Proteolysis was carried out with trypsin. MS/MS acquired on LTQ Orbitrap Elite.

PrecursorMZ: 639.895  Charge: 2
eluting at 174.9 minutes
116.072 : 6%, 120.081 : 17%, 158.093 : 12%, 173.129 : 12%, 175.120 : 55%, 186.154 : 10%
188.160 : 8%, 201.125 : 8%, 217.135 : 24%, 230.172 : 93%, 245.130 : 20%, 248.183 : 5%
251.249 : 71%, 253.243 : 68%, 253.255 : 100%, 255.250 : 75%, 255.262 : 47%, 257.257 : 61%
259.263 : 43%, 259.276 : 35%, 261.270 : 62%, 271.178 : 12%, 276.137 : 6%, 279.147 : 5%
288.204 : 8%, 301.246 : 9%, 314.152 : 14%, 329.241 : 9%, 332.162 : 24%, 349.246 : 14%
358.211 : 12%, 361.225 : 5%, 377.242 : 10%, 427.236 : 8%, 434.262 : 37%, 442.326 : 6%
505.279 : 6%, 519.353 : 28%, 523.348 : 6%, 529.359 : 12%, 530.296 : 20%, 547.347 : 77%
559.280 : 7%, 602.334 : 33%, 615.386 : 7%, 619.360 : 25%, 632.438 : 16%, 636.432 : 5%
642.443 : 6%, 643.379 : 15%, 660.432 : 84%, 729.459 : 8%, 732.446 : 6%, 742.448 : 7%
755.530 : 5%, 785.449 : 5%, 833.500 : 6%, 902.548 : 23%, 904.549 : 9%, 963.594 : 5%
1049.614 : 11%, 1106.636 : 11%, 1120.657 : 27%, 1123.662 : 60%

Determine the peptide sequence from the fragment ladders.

For precursor m/z 639.895 and charge 2+: neutral mass 1277.775 Da.

y series, reading in from the C-terminus, initial value water plus a proton (19.018):
y1 175.120: +156.102 = R
y2 288.204: +113.084 = L/I
y(n) 619.360: +331.156 = a gap of unknown composition
y(n) 732.446: +113.086 = L/I
y(n) 902.548: +170.102 = a gap (could be A + V, or G + L/I, in either order)
From the final y ion to the full peptide (MH+): 376.23 = F with the terminal +229.16

Reading from the N-terminal end, the b series starts at a proton (1.007):
b1 377.242: +376.235 = F with the terminal +229.16
b2 434.262: +57.020 = G
b3 547.347: +113.085 = L/I
b4 660.432: +113.085 = L/I
b6 904.549: +244.117 = a gap (could be F + P, or L/I + M, in either order)
What is left from the last b ion to MH+ less water: 356.22 = a gap of unknown composition

Between the cleavages of b 904.549 and y 288.204, by the precursor mass: 87.04 = S

From these steps alone: (+229.16)-FGLL{244.117}SLR. Any L could be I.

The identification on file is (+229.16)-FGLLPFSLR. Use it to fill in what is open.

The gap of 244.117 is PF, calculated 244.121.
Calculated mass 1277.770 Da; observed 1277.775 Da.

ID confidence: 99%
Peak assignments:
Imm-F: 120.081
y1-NH3: 158.093
y1: 175.120
intact tag: 230.172
y2-NH3: 271.178
y2: 288.204
internal PFS-H2O: 314.152
internal PFS: 332.162
a1: 349.246
y3-NH3: 358.211
b1: 377.242
b2: 434.262
y4-NH3: 505.279
a3: 519.353
b3: 547.347
y5-NH3: 602.334
y5: 619.360
a4: 632.438
b4: 660.432
y6: 732.446
y8: 902.548
b6: 904.549